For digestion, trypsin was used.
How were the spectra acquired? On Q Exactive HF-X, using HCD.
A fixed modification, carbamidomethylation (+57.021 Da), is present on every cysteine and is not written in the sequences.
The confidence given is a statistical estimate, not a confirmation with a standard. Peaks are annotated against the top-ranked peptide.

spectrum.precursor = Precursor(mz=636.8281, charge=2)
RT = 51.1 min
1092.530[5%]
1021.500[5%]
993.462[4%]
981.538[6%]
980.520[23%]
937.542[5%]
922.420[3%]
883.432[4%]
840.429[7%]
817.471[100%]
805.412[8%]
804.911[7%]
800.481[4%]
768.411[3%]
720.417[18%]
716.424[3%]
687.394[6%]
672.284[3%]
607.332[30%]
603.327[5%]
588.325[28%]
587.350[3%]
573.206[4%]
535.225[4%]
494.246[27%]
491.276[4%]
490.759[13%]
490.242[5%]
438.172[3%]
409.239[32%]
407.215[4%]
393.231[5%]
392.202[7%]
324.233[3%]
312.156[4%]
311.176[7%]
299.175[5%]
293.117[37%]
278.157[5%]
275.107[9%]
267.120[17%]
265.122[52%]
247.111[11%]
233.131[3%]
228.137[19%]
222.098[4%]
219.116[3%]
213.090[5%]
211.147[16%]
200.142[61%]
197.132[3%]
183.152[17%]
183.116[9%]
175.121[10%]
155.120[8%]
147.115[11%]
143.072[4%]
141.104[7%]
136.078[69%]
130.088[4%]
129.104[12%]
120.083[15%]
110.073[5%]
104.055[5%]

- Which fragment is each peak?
  y1 +R = 175.121 | y3 +TM = 407.215 | y4 +S = 494.246 | y5 +I = 607.332 | y6 +L = 720.417 | y7 +P = 817.471 | y7^2 = 409.239 | b2 +EY = 293.117 | b2-H2O = 275.107 | b3-H2O = 438.172 | b4-H2O = 535.225 | a2 = 265.122 | int. PL-CO = 183.152 | int. PL = 211.147 | int. PLI = 324.233 | imm. M = 104.055 | imm. Y = 136.078

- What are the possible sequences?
  EYYPLISTMR, firm

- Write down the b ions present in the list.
  b2.

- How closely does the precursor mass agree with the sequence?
  Calculated m/z 636.8183 implies an error of +15.4 ppm.